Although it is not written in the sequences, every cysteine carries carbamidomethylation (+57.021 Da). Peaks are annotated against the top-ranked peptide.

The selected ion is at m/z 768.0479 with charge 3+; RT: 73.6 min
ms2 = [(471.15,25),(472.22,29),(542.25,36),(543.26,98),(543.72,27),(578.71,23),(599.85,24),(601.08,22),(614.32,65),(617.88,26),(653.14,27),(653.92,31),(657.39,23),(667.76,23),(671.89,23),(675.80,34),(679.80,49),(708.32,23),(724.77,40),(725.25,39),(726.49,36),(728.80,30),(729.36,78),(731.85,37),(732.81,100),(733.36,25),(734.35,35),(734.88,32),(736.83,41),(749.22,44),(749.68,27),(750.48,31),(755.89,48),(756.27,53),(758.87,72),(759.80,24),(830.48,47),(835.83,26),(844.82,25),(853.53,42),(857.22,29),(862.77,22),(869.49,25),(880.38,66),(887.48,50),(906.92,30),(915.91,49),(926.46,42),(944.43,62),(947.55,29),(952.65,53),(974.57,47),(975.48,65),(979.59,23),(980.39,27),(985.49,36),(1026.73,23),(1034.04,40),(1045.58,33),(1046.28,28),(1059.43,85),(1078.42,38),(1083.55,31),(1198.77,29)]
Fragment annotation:
* 543.26 = y5
* 614.32 = y6 +A
* 729.36 = y7 +D
* 830.48 = y8 +T
* 887.48 = y9 +G
* 944.43 = y10 +G
* 675.80 = y13^2+ +MDC
* 725.25 = y14^2+ +V
* 915.91 = y18^2+
* 1059.43 = y21^2+ +SSL
* 472.22 = b5
* 657.39 = b7 +GK
* 853.53 = b9 +PV
* 952.65 = b10 +V
* 1083.55 = b11 +M
* 542.25 = b11^2+
* 1198.77 = b12 +D
* 599.85 = b12^2+
* 679.80 = b13^2+ +C
* 708.32 = b14^2+ +G
* 736.83 = b15^2+ +G
* 844.82 = b17^2+ +TD
* 880.38 = b18^2+ +A
* 985.49 = b20^2+ +PL
* 1078.42 = b22^2+ +DA
* 869.49 = y9-H2O
* 543.72 = y11-H2O^2+
* 906.92 = y18-H2O^2+
Leading candidate: LASSLGKPVVMDCGGTDAPLDAK (prob. 99%)
Modified residues: only the fixed ones
Error: -5.5 ppm
Bonds covered: 15 of 22
Species: Prymnesium parvum
Residues whose order the peaks leave open: L1-A2, S3-L5, G6-K7, P8-V9, P19-L20, D21-A22

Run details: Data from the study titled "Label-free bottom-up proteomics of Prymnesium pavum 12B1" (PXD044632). Taxonomy: Prymnesium parvum. Conditions of this sample: strain: 12B1; material: lyophilized cell pellet; extract: tryptic peptides (urea/SDS lysate). Digested with trypsin. Acquisition details: instrument Orbitrap Fusion, fragmentation CID. Expect fragment mass errors of up to 0.5 m/z.